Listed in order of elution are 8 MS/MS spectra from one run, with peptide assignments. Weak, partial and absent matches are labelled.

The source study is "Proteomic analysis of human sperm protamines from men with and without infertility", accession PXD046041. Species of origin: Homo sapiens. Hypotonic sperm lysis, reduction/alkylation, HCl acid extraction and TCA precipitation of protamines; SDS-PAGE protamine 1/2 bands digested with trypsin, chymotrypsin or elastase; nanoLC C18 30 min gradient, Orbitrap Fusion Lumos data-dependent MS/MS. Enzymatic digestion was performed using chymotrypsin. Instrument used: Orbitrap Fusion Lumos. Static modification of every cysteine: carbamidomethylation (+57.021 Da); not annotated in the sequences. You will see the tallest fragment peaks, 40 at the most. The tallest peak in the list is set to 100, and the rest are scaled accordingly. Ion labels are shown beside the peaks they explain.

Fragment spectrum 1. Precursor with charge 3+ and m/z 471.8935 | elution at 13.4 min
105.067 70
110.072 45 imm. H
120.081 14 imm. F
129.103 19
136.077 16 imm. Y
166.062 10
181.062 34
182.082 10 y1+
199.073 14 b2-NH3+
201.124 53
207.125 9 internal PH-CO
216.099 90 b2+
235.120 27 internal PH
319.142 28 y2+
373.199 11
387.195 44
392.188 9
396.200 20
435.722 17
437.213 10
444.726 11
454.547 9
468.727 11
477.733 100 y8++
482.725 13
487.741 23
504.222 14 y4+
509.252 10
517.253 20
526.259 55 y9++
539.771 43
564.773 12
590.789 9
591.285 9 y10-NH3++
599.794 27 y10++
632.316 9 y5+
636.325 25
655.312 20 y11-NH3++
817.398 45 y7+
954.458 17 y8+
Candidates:
* SQFPHGQKGQHY (99%)
Monoisotopic mass: 1412.6585 Da
Precursor mass error: +0.1 ppm
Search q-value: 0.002
Observed mass: 1412.659 Da
Residues the ladder does not order: S1-Q2, G6-Q7, G9-Q10

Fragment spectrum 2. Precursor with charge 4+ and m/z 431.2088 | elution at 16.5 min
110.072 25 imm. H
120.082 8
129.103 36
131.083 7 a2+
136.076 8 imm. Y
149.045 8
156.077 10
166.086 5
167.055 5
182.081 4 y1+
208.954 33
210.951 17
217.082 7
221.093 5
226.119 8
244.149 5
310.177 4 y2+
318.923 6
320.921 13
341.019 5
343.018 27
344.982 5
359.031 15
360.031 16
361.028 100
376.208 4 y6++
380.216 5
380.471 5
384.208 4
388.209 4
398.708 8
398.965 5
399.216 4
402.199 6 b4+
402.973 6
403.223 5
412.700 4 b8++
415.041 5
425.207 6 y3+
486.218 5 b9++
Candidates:
* SAKDIDGHM[Oxidation]VNLDKY (90%)
Monoisotopic mass: 1720.8090 Da
Precursor mass error: -1.7 ppm
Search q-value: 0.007
Observed mass: 1720.806 Da
Residues the ladder does not order: S1-D4, I5-H8, V10-L12

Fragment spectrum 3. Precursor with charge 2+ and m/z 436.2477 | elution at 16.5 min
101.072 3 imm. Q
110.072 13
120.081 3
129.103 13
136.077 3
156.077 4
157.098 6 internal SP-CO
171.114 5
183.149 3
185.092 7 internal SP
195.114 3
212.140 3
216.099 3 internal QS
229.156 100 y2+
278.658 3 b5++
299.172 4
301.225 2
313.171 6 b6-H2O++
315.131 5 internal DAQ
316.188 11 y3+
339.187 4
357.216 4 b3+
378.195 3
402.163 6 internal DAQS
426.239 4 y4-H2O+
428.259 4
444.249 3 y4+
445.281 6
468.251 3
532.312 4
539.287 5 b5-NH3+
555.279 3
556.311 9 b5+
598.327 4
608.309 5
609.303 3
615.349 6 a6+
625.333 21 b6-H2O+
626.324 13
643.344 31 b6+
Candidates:
* KLDAQSPL (80%)
Observed mass: 870.481 Da

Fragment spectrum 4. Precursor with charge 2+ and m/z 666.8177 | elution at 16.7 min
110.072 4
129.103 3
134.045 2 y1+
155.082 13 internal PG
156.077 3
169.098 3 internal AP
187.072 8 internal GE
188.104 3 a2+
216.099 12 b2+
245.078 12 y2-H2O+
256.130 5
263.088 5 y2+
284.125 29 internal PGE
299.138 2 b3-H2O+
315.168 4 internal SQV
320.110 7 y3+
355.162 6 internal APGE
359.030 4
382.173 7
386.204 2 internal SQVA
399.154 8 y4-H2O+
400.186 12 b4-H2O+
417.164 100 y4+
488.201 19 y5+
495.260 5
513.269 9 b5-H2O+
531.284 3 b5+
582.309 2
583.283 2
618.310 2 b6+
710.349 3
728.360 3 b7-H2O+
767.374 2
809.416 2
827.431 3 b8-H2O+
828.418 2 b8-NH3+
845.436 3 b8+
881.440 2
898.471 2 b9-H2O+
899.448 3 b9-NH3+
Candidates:
* NTTTISQVAPGED (99%)
Monoisotopic mass: 1331.6205 Da
Precursor mass error: +0.3 ppm
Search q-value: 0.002
Observed mass: 1331.621 Da
Residues the ladder does not order: N1-T2, T3-I5, Q7-V8

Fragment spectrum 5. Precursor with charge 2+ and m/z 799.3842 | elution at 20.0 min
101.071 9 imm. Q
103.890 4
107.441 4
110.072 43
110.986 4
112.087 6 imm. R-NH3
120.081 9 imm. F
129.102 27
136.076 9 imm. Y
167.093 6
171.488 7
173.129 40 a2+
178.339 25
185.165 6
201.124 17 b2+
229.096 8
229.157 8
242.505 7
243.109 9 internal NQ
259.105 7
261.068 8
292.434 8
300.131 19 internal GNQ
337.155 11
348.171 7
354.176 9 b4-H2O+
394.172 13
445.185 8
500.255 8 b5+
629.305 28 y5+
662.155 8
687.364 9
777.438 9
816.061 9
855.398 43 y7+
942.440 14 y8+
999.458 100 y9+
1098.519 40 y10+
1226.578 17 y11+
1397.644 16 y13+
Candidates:
* SIGNQVGSPESGRFY (99%)
Monoisotopic mass: 1596.7532 Da
Precursor mass error: +0.4 ppm
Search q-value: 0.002
Observed mass: 1596.754 Da
Residues the ladder does not order: S1-I2, G3-N4, P9-E10, S11-Y15

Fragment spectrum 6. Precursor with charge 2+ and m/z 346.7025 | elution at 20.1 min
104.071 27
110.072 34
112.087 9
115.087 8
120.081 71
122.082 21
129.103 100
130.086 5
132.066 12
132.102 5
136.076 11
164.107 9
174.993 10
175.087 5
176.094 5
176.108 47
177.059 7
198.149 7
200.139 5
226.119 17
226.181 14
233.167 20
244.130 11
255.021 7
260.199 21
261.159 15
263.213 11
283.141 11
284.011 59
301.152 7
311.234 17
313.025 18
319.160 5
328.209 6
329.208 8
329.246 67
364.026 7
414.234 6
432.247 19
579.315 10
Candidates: no peptide assigned
Observed mass: 691.390 Da

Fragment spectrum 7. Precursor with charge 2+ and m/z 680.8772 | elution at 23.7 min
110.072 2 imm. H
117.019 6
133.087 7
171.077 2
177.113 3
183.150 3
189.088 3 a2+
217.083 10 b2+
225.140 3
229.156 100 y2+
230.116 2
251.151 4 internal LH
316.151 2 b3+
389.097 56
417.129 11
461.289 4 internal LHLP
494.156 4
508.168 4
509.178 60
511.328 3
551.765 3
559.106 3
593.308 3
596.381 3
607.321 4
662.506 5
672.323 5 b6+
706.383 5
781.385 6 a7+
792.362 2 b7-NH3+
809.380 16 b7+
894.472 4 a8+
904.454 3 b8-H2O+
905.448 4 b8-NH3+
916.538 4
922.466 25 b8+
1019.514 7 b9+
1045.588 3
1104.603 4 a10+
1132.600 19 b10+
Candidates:
* TDVENLHLPLPL (99%)
Monoisotopic mass: 1359.7398 Da
Precursor mass error: +0.0 ppm
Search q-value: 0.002
Observed mass: 1359.740 Da
Residues the ladder does not order: T1-D2, E4-L6, P11-L12

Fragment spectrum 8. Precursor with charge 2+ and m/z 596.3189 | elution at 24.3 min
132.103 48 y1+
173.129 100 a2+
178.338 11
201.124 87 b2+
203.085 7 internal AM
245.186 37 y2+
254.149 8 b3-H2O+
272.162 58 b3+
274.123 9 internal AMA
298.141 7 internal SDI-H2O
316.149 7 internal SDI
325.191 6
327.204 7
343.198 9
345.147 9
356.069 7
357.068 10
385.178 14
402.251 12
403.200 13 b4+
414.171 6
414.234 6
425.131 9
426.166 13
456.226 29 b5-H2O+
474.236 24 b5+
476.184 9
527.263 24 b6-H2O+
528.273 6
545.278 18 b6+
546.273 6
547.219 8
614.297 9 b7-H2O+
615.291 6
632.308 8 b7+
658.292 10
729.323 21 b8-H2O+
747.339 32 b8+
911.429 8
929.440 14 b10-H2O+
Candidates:
* SLAMAASDISLL (99%)
Monoisotopic mass: 1190.6217 Da
Precursor mass error: +1.3 ppm
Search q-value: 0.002
Observed mass: 1190.623 Da
Residues the ladder does not order: S1-L2, I9-S10